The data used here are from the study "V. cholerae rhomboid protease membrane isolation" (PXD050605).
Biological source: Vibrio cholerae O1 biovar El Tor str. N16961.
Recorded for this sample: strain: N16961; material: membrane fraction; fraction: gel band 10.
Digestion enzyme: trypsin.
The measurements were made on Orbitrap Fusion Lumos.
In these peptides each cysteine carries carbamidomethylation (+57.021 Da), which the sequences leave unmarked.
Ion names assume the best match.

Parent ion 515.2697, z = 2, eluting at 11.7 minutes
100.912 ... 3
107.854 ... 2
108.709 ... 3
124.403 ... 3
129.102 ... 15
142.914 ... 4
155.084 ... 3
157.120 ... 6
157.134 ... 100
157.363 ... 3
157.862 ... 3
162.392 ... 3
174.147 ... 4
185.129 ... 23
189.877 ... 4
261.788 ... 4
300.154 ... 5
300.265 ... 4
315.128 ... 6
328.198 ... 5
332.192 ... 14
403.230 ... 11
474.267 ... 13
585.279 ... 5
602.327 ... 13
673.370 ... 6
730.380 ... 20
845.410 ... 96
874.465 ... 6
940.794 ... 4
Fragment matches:
- y1-H2O, 129.102
- a2, 157.134
- b2, 185.129
- b3, 300.154
- y3, 332.192
- y4, 403.230
- y5, 474.267
- y6, 602.327
- y7, 673.370
- y8, 730.380
- y9, 845.410
Possible peptides:
* AIDGAQAAANK: 99%
Formula: C42H72N14O16; Precursor error: -0.2 ppm; Intensity explained: 81%; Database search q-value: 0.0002; Source protein: Lipoprotein (VC_A0421, Q9KME0); Taxon: Vibrio cholerae